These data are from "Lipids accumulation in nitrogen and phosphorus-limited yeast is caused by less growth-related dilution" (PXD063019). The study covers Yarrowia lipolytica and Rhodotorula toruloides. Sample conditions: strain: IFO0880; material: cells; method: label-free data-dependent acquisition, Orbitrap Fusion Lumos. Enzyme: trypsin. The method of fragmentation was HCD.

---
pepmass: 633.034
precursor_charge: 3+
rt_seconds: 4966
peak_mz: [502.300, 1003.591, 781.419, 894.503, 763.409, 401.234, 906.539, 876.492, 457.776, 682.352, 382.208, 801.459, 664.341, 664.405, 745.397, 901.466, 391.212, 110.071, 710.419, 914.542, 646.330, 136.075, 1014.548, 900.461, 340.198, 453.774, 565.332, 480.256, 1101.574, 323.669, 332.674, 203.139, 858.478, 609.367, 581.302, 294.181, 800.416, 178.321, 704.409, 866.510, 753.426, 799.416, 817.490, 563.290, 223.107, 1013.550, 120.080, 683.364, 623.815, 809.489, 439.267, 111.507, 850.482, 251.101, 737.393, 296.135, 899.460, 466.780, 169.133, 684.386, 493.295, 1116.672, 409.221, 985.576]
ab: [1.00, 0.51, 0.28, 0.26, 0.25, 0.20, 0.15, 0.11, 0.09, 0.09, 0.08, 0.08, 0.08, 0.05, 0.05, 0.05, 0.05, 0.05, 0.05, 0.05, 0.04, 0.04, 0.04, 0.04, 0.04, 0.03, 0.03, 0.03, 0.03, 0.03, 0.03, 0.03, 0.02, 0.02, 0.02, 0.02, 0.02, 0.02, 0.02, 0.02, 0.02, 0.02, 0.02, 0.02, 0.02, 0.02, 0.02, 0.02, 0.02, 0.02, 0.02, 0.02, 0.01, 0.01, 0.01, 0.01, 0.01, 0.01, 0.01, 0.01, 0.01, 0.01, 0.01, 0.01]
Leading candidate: GHTLATTVIPPVTGIVHLA 0.99
Modified residues: none | Chemical formula: C87H145N23O24 | Protein: Proteophosphoglycan ppg4 (FGENESH: predicted gene_7.318, A0A0K3CHH3) | Specificity: one end was not made by the enzyme | Stretches of unproven order: G1-T3, G14-I15, L18-A19
Assigned peaks: 203.14 [y2], 340.20 [y3], 439.27 [y4], 609.37 [y6], 710.42 [y7], 809.49 [y8], 906.54 [y9], 453.77 [y9 2+], 1003.59 [y10], 502.30 [y10 2+], 1116.67 [y11], 296.14 [b3], 409.22 [b4], 480.26 [b5], 581.30 [b6], 682.35 [b7], 781.42 [b8], 391.21 [b8 2+], 894.50 [b9], 985.58 [y10-H2O], 493.30 [y10-H2O 2+], 563.29 [b6-H2O], 664.34 [b7-H2O], 332.67 [b7-H2O 2+], 763.41 [b8-H2O], 382.21 [b8-H2O 2+], 876.49 [b9-H2O], 753.43 [a8], 866.51 [a9], 294.18 [internal PPV], 565.33 [internal PPVTGI], 110.07 [Imm-H]